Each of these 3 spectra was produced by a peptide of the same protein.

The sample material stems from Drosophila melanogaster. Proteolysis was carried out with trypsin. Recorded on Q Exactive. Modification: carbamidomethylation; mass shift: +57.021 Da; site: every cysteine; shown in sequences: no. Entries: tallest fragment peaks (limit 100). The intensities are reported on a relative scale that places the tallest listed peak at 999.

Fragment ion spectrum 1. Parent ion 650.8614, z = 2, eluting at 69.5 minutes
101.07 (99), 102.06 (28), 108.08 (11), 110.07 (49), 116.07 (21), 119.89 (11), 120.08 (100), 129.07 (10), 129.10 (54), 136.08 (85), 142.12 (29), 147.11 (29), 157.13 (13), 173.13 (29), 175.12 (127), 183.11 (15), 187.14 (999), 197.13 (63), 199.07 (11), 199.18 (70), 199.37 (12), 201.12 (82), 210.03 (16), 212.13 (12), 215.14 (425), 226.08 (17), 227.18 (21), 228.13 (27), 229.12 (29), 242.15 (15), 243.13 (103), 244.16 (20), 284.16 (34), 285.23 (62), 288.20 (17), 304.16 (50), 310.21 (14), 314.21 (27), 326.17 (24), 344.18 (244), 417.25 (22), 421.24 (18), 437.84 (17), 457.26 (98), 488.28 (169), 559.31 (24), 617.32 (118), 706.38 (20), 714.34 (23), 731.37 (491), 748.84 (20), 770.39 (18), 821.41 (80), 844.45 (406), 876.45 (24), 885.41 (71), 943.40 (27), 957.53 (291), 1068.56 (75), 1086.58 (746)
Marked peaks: y1 +R (175.12), y2 +E (304.16), y3 +L (417.25), y4 +A (488.28), y5 +E (617.32), y6 +N (731.37), y7 +I (844.45), y8 +L (957.53), y9 +E (1086.58), b2 +TI (215.14), b3 +E (344.18), b4 +L (457.26), y6-NH3 (714.34), y9-H2O (1068.56), b2-H2O (197.13), b3-H2O (326.17), a2 (187.14), internal-LI-CO (199.18), internal-LI (227.18), internal-IN (228.13), internal-IE (243.13), E immonium (102.06)
Candidates:
- TIELINEALER [99%]

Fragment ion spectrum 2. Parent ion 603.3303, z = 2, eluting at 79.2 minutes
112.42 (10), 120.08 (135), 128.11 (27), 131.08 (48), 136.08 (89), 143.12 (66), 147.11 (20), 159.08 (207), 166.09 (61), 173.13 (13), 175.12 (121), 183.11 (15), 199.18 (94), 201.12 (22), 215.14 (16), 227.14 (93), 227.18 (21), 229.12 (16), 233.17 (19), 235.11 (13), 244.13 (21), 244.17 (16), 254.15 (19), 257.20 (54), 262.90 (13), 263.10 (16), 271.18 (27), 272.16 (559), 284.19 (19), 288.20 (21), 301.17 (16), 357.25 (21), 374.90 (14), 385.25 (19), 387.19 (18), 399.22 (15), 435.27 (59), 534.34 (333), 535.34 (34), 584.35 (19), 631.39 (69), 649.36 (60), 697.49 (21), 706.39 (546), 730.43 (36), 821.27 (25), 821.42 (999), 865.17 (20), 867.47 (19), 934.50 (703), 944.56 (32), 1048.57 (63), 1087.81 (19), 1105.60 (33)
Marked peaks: y1 +R (175.12), y2 +L (288.20), y3 +F (435.27), y4 +V (534.34), y5 +D (649.36), y6 +G (706.39), y7 +D (821.42), y8 +L (934.50), b2 +TG (159.08), b3 +L (272.16), b4 +L (385.25), y2-NH3 (271.18), b3-H2O (254.15), a2 (131.08), a3 (244.17), a4 (357.25), internal-LL-CO (199.18), internal-LD-CO (201.12), internal-LL (227.18), internal-LD (229.12), internal-GLL (284.19), internal-GLLD (399.22), F immonium (120.08)
Candidates:
- TGLLDGDVFLR [99%]

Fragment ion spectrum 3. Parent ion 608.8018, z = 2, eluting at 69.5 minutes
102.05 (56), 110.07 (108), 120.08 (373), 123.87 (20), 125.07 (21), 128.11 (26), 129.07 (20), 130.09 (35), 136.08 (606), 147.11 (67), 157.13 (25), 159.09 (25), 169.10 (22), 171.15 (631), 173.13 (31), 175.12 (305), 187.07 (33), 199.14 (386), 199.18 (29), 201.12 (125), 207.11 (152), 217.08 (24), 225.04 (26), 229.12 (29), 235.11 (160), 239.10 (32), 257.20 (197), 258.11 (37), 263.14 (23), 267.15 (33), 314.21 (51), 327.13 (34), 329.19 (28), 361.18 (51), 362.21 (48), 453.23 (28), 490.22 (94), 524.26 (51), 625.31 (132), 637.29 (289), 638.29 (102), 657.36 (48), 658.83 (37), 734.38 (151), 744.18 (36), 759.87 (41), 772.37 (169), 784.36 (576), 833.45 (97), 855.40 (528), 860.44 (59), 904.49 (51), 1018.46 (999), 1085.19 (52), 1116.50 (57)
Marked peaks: y1 +R (175.12), y3 +AD (361.18), y4 +E (490.22), y5 +F (637.29), y6 +F (784.36), y7 +A (855.40), y8 +Y (1018.46), b2 +VV (199.14), b3 +Y (362.21), a2 (171.15), internal-AD (187.07), internal-YA-CO (207.11), internal-YA (235.11), internal-VY (263.14), E immonium (102.05), F immonium (120.08), Y immonium (136.08)
Candidates:
- VVYAFFEADR [99%]

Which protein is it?
Pyruvate kinase (Pykl2, Q9VQH0).

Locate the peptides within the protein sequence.
TIELINEALER (76-86), TGLLDGDVFLR (110-120), VVYAFFEADR (512-521).

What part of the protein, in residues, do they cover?
The peptides include 32 of the 554 residues of the protein (6%).